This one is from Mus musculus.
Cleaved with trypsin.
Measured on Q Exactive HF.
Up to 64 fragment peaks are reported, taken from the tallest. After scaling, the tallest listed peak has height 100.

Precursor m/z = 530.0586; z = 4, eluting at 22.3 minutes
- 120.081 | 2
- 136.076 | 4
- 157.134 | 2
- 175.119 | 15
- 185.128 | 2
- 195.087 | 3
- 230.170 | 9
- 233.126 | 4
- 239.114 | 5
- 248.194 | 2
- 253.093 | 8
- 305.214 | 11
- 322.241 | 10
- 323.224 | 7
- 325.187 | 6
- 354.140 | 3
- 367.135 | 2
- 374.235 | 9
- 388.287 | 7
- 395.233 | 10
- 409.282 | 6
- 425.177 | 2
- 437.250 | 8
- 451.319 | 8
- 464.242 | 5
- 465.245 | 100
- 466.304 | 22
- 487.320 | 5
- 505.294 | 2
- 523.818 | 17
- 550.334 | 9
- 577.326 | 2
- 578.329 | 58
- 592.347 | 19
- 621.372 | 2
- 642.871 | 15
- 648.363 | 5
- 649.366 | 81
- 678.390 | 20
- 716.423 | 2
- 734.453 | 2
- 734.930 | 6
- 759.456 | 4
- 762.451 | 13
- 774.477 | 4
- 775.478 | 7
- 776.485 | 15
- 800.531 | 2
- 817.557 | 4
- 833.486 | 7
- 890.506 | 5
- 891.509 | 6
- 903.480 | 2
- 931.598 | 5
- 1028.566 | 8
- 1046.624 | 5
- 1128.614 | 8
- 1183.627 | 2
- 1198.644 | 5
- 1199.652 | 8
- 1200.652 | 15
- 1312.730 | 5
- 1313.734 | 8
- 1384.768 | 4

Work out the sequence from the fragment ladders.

For the precursor at m/z 530.0586 in charge state 4+, the neutral mass is 2116.205 Da.

y fragments, read from the C-terminus, starting with one water and one proton (19.018):
y1 175.119: +156.101 = R
y 817.557: +642.438 = residues not identified by this step
y 931.598: +114.041 = N
y 1046.624: +115.026 = D
What is left from the last y ion to MH+: 1070.59 = residues not identified by this step

b series read N-terminus first; origin at a proton (1.007):
b1 465.245: +464.238 = C(+57.02) with the terminal +304.21
b2 578.329: +113.084 = L/I
b3 649.366: +71.037 = A
b4 762.451: +113.085 = L/I
b5 833.486: +71.035 = A

Joining the ladders at b 833.486 and y 1046.624: 238.11 = a gap consistent with H + T

Result: [TMTpro]-C[Carbamidomethyl]LALA[238.11]DN[642.438]R, incomplete where a mass is shown. L is written for L/I.

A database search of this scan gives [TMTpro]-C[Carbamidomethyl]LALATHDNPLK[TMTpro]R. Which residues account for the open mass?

238.11 = TH (calculated 238.107)
642.438 = PLK[TMTpro] (calculated 642.439)
Whole peptide: calculated 2116.207 Da, measured 2116.205.

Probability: 99%
Peak annotations:
y1	175.119
y4	817.557
y4++	409.282
y5	931.598
y5++	466.304
y6	1046.624
y6++	523.818
y7++	592.347
y7+++	395.233
y8++	642.871
y9++	678.390
y10++	734.930
b1	465.245
b2	578.329
b3	649.366
b4	762.451
b5	833.486
y4-NH3	800.531
a1	437.250
a2	550.334
a3	621.372
a4	734.453
internal LA-CO	157.134
internal LA	185.128
internal TH	239.114
internal HD	253.093
internal NPL	325.187
internal THD	354.140
internal HDN	367.135
internal ATHD	425.177
whole tag	305.214